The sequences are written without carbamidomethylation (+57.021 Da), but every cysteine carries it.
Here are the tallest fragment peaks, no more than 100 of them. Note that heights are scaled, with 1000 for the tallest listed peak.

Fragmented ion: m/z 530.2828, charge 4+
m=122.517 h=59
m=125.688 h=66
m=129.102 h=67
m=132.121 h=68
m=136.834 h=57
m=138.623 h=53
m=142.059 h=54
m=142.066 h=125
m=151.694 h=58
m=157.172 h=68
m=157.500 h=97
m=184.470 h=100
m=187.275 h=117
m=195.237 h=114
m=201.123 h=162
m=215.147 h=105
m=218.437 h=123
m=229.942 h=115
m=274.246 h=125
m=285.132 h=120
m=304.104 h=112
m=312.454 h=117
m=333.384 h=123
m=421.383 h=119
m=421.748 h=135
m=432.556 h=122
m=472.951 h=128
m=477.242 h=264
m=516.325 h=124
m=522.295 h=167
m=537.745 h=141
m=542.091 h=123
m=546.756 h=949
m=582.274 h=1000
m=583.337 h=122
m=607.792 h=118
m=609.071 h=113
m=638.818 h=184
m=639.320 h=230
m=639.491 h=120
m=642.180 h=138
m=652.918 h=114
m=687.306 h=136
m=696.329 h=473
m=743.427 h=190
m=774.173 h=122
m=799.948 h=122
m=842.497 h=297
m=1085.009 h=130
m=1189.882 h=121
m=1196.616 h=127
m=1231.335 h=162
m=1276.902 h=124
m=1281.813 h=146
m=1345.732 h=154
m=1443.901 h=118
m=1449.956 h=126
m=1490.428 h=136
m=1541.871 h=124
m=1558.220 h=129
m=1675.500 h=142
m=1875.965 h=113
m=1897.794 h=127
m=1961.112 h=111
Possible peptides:
1) VSKISLVDLAGSERADSSGAR | 90%
Molecular formula: C87H152N28O33; Bond coverage: 5 of 20; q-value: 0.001; Protein: Kinesin-like protein KIF1C (KIF1C, O43896); Measured neutral mass: 2117.102 Da; Residues whose order the peaks leave open: V1-V7, G11-D16, S17-R21
Identified fragments:
mz,ion
421.748,b_8^2
477.242,y_5
537.745,y_11-H2O^2
546.756,y_11^2
582.274,y_12^2
638.818,y_13^2
639.320,y_13^2 13C
696.329,y_14^2
842.497,b_8

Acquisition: The biological source of the sample is Homo sapiens. Conditions of this sample: material: purified recombinant KIF1C-GFP; treatment: none (KIF1C alone); salt: 150 mM NaCl. Protease used: trypsin. Measured on Orbitrap Fusion.